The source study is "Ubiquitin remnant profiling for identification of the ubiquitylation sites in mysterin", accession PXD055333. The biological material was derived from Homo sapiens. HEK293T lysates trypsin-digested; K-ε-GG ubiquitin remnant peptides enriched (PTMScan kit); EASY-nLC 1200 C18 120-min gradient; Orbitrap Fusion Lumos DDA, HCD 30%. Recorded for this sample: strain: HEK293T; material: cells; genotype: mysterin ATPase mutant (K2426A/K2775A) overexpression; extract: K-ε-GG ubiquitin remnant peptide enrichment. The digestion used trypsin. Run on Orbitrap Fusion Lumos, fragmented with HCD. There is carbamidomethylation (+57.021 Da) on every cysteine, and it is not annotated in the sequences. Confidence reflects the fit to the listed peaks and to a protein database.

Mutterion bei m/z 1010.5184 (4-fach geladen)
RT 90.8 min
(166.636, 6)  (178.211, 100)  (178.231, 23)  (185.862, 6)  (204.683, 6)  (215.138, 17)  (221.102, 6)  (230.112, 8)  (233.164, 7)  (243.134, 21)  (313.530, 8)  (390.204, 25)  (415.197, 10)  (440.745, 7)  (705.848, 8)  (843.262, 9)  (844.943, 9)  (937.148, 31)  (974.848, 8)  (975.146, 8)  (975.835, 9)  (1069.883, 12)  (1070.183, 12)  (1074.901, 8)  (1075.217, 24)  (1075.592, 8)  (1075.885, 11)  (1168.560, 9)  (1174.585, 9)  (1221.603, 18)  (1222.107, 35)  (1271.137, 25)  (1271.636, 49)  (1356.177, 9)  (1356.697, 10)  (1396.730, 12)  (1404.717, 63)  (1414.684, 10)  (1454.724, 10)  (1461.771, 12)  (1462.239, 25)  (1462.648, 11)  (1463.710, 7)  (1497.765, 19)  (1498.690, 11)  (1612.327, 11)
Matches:
1. EIFISNITQANPGIVTCLENHPHK[+114.0429]LETGQFLTFR - toss-up
Assignments:
* 215.138 = a2
* 243.134 = b2
* 390.204 = b3
* 415.197 = int(TQAN)
* 1221.603 = y19 2+
* 1222.107 = y19 2+ M+1
* 1271.137 = y20 2+
* 1271.636 = y20 2+ M+1
* 1404.717 = y23 2+
* 1462.239 = b25-H2O 2+